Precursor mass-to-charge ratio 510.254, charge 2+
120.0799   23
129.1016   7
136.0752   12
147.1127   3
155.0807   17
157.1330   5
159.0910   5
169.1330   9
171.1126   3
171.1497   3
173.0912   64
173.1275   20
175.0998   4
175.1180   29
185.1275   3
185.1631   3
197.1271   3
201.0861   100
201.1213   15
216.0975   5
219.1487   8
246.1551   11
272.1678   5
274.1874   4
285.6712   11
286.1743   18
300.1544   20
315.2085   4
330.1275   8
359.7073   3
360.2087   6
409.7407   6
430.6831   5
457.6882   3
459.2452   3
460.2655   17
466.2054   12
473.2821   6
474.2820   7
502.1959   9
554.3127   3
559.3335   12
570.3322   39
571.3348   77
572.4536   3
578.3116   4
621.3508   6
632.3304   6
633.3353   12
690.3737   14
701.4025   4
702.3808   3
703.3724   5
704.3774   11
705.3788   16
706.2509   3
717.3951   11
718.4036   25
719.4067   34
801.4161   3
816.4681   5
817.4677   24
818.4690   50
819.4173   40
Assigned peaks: 175.1180 (y1) | 274.1874 (y2) | 460.2655 (y3) | 559.3335 (y4) | 690.3737 (y5) | 819.4173 (y6) | 201.0861 (b2) | 330.1275 (b3) | 173.0912 (a2) | 159.0910 (W immonium)
ID: AEEMVWVR 0.99
Mods: none; Bond coverage: 6 of 7; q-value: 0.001; Protein: acylaminoacyl-peptidase (dpf-5, Q9TYX1); Position in protein: 453-460; Species: Caenorhabditis elegans

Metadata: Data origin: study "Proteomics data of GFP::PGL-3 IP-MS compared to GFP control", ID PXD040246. The sample comes from Caenorhabditis elegans. Proteolytic enzyme: trypsin. Instrument: Orbitrap Exploris 480, HCD.